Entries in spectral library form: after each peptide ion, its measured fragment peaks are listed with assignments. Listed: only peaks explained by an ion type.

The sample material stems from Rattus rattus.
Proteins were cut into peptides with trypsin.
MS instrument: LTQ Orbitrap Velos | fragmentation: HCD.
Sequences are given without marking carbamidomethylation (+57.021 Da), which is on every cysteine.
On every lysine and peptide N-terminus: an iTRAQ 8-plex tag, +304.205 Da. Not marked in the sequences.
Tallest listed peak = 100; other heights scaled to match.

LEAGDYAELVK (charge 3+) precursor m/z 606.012
{102.055, 13} = imm. E,{136.076, 67} = imm. Y,{201.087, 12} = int EA
{244.092, 5} = int AGD,{275.695, 4} = y2(2+),{305.208, 8} = whole tag
{418.293, 24} = b1,{451.314, 100} = y1,{547.335, 25} = b2
{550.382, 53} = y2,{618.373, 11} = b3,{663.466, 15} = y3
{675.396, 6} = b4,{790.421, 88} = b5,{792.512, 7} = y4
{925.489, 5} = a6,{953.484, 32} = b6,{1024.521, 19} = b7
{1153.563, 23} = b8
How sure: 0.99

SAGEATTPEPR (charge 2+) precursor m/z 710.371
{102.055, 7} = imm. E,{112.087, 10} = imm. R-NH3,{158.093, 27} = y1-NH3
{159.077, 8} = int GE-CO,{175.120, 74} = y1,{187.072, 20} = int GE
{199.108, 16} = int TP,{227.103, 16} = int PE,{254.162, 7} = y2-H2O
{255.146, 83} = y2-NH3,{258.109, 15} = int AGE,{272.173, 100} = y2
{392.242, 13} = b1,{463.278, 5} = b2,{498.269, 9} = y4
{520.302, 9} = b3,{621.349, 6} = a4,{649.345, 15} = b4
How sure: 0.99

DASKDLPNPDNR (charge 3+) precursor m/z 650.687
{158.092, 8} = y1-NH3,{175.119, 32} = y1,{272.135, 33} = y2-NH3
{289.162, 100} = y2,{305.213, 7} = whole tag,{420.237, 51} = b1
{484.213, 12} = y4-NH3,{491.272, 10} = b2,{501.242, 15} = y4
{563.320, 22} = b5(2+),{598.254, 5} = y5-NH3,{706.394, 7} = int ASKD
{712.338, 31} = y6,{825.421, 29} = y7
How sure: 0.99

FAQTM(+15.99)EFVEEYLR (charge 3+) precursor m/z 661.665
{101.071, 21} = imm. Q,{102.055, 19} = imm. E,{136.076, 42} = imm. Y
{175.119, 64} = y1,{271.177, 17} = y2-NH3,{305.210, 27} = whole tag
{424.286, 19} = a1,{452.278, 100} = b1,{523.314, 34} = b2
{580.306, 20} = y4,{651.365, 24} = b3,{709.354, 35} = y5
{808.413, 23} = y6,{955.482, 18} = y7
How sure: 0.99